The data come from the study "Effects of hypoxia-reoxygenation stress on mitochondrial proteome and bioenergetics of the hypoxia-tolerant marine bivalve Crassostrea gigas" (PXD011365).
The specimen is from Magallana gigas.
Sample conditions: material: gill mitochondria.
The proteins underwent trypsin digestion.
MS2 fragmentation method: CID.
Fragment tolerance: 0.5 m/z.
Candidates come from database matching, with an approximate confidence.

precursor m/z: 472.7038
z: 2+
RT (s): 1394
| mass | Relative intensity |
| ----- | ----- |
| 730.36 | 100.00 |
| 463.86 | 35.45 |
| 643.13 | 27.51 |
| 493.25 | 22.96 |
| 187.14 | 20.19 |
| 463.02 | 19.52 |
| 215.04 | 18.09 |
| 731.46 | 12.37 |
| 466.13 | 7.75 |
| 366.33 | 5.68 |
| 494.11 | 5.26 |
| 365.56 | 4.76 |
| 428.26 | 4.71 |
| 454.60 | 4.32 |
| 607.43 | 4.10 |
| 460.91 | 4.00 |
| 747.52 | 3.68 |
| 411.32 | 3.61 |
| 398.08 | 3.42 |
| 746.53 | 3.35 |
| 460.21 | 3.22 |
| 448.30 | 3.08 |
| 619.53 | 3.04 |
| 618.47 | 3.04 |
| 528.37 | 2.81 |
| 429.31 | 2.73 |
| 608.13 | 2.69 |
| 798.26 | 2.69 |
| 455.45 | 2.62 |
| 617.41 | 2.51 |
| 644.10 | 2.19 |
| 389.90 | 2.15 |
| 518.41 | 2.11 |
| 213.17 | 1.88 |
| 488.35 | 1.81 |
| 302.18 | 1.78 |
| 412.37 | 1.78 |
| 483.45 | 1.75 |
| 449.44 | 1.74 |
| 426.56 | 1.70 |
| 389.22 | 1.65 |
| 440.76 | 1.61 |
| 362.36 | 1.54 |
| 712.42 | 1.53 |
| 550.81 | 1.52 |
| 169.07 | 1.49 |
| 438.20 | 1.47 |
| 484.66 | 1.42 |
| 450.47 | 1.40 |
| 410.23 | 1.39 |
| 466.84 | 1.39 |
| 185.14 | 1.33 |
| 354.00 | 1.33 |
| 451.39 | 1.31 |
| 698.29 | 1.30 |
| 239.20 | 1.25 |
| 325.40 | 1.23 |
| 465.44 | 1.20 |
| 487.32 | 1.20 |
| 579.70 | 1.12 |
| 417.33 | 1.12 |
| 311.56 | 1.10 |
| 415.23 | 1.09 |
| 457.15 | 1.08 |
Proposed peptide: DVSDYAM(ox)K (98%)
Formula: C39H61N9O16S
Theoretical neutral mass: 943.3957 Da
Mass error: -2.8 ppm
Explained intensity: 57%
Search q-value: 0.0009
Observed mass: 943.393 Da
Order not fixed by the main ion series: D1-V2, Y5-M7
Labelled peaks:
187.14	a2
215.04	b2
463.86	precursor-H2O 2+
528.37	y4
643.13	y5
644.10	y5 13C
730.36	y6
731.46	y6 13C
798.26	b7